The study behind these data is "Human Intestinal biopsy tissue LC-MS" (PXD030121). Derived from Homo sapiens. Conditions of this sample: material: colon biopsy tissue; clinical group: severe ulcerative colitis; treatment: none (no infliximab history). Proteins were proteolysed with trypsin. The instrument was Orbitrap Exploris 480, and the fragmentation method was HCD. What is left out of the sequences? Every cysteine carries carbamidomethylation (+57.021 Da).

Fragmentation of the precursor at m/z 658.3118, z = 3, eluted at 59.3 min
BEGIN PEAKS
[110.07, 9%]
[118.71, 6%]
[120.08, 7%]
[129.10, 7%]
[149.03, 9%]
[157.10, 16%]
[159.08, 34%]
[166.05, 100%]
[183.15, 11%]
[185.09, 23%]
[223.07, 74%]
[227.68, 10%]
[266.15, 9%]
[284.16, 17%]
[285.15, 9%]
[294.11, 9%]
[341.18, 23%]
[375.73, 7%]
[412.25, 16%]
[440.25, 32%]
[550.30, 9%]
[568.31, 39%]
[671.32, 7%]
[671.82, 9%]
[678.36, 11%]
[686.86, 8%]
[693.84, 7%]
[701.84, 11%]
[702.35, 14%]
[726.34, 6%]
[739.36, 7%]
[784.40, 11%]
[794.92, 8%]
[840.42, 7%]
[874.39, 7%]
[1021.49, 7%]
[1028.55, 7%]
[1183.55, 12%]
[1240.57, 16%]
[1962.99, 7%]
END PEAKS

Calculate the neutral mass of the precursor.
That works out to 1971.914 Da: (m/z − 1.00728) × 3.

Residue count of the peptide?
Residue count: 18.

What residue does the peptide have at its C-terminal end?
Methionine, written M.

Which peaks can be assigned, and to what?
166.05 (y1); 223.07 (y2); 568.31 (b6); 159.08 (y2-CH4SO); 440.25 (b5); 185.09 (b2); 341.18 (b4); 284.16 (b3); 412.25 (a5); 157.10 (a2); 678.36 (b13-NH3^2); 294.11 (y3); 110.07 (imm(H)); 266.15 (b3-H2O); 550.30 (b6-H2O); 285.15 (int. GVQ); 686.86 (b13^2); 840.42 (b15^2); 120.08 (imm(F))

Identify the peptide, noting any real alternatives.
SPVGVQPILNEHTFCAGM(+15.99), probability 0.99

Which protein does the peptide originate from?
Haptoglobin (HP, P00738), residues 326 to 343.

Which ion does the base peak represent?
The peak at m/z 166.05 is assigned to y1, which represents the last residue (M), charge 1+.

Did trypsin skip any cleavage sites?
Zero missed sites.

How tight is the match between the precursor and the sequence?
m/z calculated: 658.3134. Resulting error: -2.4 ppm.